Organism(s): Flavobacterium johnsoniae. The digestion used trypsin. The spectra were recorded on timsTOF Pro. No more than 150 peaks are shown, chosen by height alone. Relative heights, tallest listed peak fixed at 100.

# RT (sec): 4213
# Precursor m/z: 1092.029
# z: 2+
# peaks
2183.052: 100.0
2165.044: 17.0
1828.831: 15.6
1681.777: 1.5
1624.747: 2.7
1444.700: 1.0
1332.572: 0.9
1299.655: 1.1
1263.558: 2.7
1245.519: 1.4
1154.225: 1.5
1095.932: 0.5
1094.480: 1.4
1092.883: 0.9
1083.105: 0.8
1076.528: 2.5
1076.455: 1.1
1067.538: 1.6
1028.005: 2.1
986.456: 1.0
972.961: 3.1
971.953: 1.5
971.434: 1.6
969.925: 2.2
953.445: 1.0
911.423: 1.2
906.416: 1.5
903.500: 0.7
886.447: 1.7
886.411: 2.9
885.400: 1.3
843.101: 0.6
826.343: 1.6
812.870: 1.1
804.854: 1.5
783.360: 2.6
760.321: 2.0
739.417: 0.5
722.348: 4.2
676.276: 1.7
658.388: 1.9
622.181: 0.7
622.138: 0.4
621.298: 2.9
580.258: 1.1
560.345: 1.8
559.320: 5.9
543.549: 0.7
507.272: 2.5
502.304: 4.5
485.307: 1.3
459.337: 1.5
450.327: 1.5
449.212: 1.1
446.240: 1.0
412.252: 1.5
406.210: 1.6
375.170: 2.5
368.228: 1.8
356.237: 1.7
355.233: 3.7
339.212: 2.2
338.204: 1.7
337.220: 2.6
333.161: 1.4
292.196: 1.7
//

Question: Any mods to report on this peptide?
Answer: None to report.

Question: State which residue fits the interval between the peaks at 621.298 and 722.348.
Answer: A residue mass of 101.048, that of threonine (T), matches the observed gap of 101.050.

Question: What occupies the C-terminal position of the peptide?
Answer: It is lysine (K).

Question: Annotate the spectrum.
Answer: 406.210 y3, 621.298 y5, 722.348 y6, 885.400 y7, 986.456 y8, 1263.558 y10, 1624.747 y13, 812.870 y13^2, 1681.777 y14, 1828.831 y15, 971.434 y16^2, 1028.005 y17^2, 355.233 b3, 502.304 b4, 559.320 b5, 906.416 y15-17^2, 337.220 b3-18, 338.204 b3-17, 739.417 b7-18, 1444.700 b12-17, 2183.052 parent, 356.237 b3 13C

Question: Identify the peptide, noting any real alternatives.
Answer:
1) QLIFGPTYNYTYTNTMQK - 0.99

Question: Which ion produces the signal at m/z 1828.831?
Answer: m/z 1828.831 is assigned as y15, that is, the last 15 residues (FGPTYNYTYTNTMQK), charge 1+.

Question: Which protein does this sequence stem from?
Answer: Outer membrane protein assembly factor BamA (SAMN05444388_11393, A0A1M5UC54), residues 518 to 535 (shared; other genes: 1).

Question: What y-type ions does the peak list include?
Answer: y3, y5, y6, y7, y8, y10, y13, y14, y15, y16 and y17.